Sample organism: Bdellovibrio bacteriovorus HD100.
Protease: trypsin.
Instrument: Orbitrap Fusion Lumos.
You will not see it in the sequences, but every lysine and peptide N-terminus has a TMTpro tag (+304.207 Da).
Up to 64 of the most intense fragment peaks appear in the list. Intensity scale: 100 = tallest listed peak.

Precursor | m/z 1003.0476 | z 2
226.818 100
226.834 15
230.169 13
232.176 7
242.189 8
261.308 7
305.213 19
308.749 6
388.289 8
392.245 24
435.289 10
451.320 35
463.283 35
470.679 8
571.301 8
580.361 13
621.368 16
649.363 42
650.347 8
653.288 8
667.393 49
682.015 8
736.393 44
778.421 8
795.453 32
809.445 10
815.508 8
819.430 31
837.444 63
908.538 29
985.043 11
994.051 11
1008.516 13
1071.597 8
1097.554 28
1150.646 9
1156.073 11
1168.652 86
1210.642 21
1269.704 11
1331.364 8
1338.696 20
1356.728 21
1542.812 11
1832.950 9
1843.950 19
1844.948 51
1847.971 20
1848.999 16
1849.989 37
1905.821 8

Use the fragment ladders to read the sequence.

Neutral mass 2004.081 Da (precursor m/z 1003.0476, 2+).

y ladder, starting at 19.018 for water plus a proton, read from the C-terminus:
y1 451.320: +432.302 = K(+304.21)
y2 580.361: +129.041 = E
y3 667.393: +87.032 = S
y4 795.453: +128.060 = Q
y5 908.538: +113.085 = L/I
y6 1071.597: +163.059 = Y
y7 1168.652: +97.055 = P
y8 1269.704: +101.052 = T
y9 1356.728: +87.024 = S
y10 1542.812: +186.084 = W
From the last y ion to the intact peptide (MH+): 462.28 = a gap that fits A + S, or G + T, after taking off the terminal +304.21 (order open)

Starting from a proton (1.007), the b series reads from the N-terminus:
b1 392.245: +391.238 = S with the terminal +304.21
b2 463.283: +71.038 = A
b3 649.363: +186.080 = W
b4 736.393: +87.030 = S
b5 837.444: +101.051 = T
b7 1097.554: +260.110 = a gap that fits L/I + M(+15.99), or P + Y (order open)
b8 1210.642: +113.088 = L/I
b9 1338.696: +128.054 = Q
From the end of the b ladder to the whole peptide (MH+, less water): 648.38 = an unread stretch

Answer: the peptide is SAWSTPYLQSEK, with calculated mass 2004.081 Da. Note that the steps do not separate L from I.

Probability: 99%
Assignments: {"305.213": "tag ion", "392.245": "b1", "435.289": "a2", "451.320": "y1", "463.283": "b2", "580.361": "y2", "621.368": "a3", "649.363": "b3", "667.393": "y3", "736.393": "b4", "778.421": "y4-NH3", "795.453": "y4", "809.445": "a5", "819.430": "b5-H2O", "837.444": "b5", "908.538": "y5", "994.051": "precursor-H2O 2+", "1071.597": "y6", "1097.554": "b7", "1150.646": "y7-H2O", "1168.652": "y7", "1210.642": "b8", "1269.704": "y8", "1338.696": "b9", "1356.728": "y9", "1542.812": "y10"}